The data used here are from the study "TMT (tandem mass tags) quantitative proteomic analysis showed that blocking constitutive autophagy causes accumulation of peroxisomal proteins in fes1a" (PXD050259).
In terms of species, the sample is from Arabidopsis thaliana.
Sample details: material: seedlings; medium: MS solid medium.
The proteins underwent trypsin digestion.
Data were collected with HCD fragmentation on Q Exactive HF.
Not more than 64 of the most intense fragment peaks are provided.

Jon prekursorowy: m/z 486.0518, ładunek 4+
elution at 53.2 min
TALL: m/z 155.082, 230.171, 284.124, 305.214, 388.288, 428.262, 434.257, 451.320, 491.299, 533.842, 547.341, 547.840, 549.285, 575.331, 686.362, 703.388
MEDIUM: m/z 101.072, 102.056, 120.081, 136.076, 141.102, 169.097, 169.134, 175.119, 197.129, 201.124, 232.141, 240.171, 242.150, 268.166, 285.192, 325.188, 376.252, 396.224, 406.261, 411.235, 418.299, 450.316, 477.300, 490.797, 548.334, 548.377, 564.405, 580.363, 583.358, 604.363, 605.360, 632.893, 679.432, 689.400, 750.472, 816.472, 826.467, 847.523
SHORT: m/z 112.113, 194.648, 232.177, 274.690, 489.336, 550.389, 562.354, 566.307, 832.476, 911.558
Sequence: (+304.21)-EDK(+304.21)LPADLK(+304.21) (0.99)
PTMs: a TMTpro tag on the N-terminus, a TMTpro tag on K3 and a TMTpro tag on K9
Calculated monoisotopic mass: 1940.1764 Da
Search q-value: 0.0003
Assignments: 451.320 [y1], 491.299 [b3(2+)], 305.214 [tag ion], 547.840 [b4(2+)], 434.257 [b1], 284.124 [int PAD], 549.285 [b2], 679.432 [y3], 564.405 [y2], 102.056 [immonium E], 750.472 [y4], 689.400 [b7(2+)], 406.261 [a1], 847.523 [y5]